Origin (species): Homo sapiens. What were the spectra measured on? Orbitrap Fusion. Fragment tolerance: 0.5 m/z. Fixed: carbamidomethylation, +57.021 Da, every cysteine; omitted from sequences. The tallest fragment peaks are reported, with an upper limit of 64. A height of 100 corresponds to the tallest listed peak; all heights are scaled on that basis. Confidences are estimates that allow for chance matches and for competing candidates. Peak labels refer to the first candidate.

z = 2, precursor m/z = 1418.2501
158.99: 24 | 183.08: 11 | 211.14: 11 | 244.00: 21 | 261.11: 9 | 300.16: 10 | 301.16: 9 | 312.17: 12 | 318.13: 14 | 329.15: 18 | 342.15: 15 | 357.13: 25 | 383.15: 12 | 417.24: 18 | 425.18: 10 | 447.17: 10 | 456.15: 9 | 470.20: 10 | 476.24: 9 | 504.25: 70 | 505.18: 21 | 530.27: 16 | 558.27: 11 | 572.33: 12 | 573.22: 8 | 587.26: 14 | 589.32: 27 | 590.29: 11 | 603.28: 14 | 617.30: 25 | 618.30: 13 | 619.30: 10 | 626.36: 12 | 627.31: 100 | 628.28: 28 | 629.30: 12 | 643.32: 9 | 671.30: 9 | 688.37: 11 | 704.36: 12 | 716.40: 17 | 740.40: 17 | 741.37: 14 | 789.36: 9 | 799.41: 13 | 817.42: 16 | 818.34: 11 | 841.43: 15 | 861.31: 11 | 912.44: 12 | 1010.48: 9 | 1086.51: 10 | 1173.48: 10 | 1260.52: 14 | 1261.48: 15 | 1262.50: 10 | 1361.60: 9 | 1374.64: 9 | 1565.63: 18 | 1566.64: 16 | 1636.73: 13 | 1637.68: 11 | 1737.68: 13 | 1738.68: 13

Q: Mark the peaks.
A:
* 417.24 = y3 +MMK[Label:13C(6)15N(2)]
* 530.27 = y4 +L
* 627.31 = y5 +P
* 740.40 = y6 +L
* 841.43 = y7 +T
* 912.44 = y8 +A
* 1086.51 = y10 +SS
* 1173.48 = y11 +S
* 1260.52 = y12 +S
* 1361.60 = y13 +T
* 1565.63 = y15 +FG
* 1636.73 = y16 +A
* 1737.68 = y17 +T
* 261.11 = b2 +FL
* 447.17 = b3 +W
* 504.25 = b4 +G
* 617.30 = b5 +I
* 716.40 = b6 +V
* 817.42 = b7 +T
* 799.41 = b7-18
* 476.24 = a4
* 589.32 = a5
* 688.37 = a6
* 789.36 = a7
* 158.99 = immonium W
* 505.18 = b4 iso1
* 618.30 = b5 iso1
* 628.28 = y5 iso1
* 818.34 = b7 iso1
* 1566.64 = y15 iso1
* 1637.68 = y16 iso1
* 1738.68 = y17 iso1

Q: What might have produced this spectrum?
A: FLWGIVTPLATAFGTSSSSATLPLMMK[Label:13C(6)15N(2)], firm

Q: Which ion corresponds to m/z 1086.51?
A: m/z: 1086.51 | Ion: y10 | Description: the last 10 residues (SSATLPLMMK), charge 1+